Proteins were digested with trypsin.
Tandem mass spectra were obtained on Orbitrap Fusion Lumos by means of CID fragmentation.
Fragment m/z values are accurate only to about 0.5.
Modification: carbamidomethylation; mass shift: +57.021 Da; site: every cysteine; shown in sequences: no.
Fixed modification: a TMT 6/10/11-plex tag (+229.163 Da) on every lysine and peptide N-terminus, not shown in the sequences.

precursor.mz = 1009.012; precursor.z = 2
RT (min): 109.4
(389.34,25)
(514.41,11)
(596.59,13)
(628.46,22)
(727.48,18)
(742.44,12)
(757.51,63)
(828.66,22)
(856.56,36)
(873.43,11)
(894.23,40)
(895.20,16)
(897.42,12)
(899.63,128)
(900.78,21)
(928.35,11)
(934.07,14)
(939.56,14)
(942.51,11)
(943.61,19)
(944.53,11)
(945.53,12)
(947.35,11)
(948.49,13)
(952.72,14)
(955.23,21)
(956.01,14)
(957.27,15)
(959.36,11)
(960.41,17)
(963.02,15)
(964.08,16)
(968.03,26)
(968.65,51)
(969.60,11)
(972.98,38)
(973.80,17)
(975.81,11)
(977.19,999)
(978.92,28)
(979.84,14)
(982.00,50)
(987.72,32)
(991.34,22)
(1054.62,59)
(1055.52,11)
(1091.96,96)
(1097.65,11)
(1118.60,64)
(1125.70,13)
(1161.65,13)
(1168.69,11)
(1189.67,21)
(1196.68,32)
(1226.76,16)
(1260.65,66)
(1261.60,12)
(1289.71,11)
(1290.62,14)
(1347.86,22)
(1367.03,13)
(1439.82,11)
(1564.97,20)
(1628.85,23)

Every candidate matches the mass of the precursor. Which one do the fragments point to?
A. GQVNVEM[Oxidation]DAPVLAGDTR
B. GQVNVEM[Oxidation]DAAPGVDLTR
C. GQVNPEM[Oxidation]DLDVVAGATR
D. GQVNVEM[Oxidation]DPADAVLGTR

B = GQVNVEM[Oxidation]DAAPGVDLTR.

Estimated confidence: 0.99
What each peak is: {"y3": 389.34, "y7": 757.51, "y9": 899.63, "b4": 628.46, "b6": 856.56, "b8": 1118.60, "b9": 1189.67, "b10": 1260.65, "b14": 1628.85, "y9 isotope": 900.78, "b10 isotope": 1261.60}